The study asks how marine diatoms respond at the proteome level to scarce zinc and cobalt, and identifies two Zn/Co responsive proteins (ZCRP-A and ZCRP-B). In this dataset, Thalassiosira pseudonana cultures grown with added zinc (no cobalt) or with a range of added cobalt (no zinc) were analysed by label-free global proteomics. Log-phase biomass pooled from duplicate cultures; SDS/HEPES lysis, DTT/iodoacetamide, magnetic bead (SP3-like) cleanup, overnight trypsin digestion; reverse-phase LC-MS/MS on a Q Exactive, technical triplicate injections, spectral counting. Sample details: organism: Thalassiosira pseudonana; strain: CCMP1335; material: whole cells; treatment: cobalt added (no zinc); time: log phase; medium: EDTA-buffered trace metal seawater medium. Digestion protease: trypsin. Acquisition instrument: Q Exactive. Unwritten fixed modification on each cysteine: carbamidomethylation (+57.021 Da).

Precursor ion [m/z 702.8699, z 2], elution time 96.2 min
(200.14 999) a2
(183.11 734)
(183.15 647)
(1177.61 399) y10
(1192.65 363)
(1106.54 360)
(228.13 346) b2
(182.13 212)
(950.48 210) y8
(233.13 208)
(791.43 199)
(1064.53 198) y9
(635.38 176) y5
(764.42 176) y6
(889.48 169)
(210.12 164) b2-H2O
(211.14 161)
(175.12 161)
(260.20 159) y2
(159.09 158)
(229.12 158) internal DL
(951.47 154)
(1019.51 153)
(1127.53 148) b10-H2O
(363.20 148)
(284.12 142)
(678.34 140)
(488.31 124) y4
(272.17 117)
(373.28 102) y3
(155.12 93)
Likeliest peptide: QVLNDAEFDLLK (prob. 99%)
Mods: none
Formula: C63H101N15O21
Backbone bonds with an ion: 8 of 11
Neutral mass: 1403.725 Da
Order not fixed by the main ion series: Q1-V2, D5-A6, L11-K12